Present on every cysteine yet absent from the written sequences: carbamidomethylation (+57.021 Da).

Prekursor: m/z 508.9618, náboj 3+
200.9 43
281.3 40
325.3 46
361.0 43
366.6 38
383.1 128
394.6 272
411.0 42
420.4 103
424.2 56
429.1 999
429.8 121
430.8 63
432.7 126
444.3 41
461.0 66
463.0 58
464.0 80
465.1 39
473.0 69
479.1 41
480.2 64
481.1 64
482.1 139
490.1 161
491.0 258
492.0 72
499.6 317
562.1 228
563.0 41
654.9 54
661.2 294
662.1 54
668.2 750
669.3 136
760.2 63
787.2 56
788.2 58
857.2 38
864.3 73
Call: KPEITVPVVTDAQK
Match probability: 90%
Not ruled out: nothing close
Mods: none | Error: +5.0 ppm | Explained intensity: 58% | Protein match: Protease 3 (ptrA, Q8X6M8) | Organism: Escherichia coli | Residues whose order the peaks leave open: K1-V6, D11-K14
Annotation:
200.9 43 n/a
281.3 40 n/a
325.3 46 n/a
361.0 43 n/a
366.6 38 n/a
383.1 128 b7^2
394.6 272 n/a
411.0 42 n/a
420.4 103 n/a
424.2 56 n/a
429.1 999 y8^2
429.8 121 n/a
430.8 63 n/a
432.7 126 b8^2
444.3 41 n/a
461.0 66 y4
463.0 58 n/a
464.0 80 n/a
465.1 39 n/a
473.0 69 n/a
479.1 41 n/a
480.2 64 n/a
481.1 64 n/a
482.1 139 b9^2
490.1 161 n/a
491.0 258 n/a
492.0 72 n/a
499.6 317 n/a
562.1 228 y5
563.0 41 y5 isotope
654.9 54 n/a
661.2 294 y6
662.1 54 y6 isotope
668.2 750 b6
669.3 136 b6 isotope
760.2 63 y7
787.2 56 n/a
788.2 58 n/a
857.2 38 y8
864.3 73 b8

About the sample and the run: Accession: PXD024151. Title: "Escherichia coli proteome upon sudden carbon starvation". The sample derives from Escherichia coli. Sample details: material: cells. Proteolysis was carried out with trypsin. Instrument: LTQ Orbitrap Elite, CID. Low-resolution MS/MS; allow 0.5 m/z on fragment masses.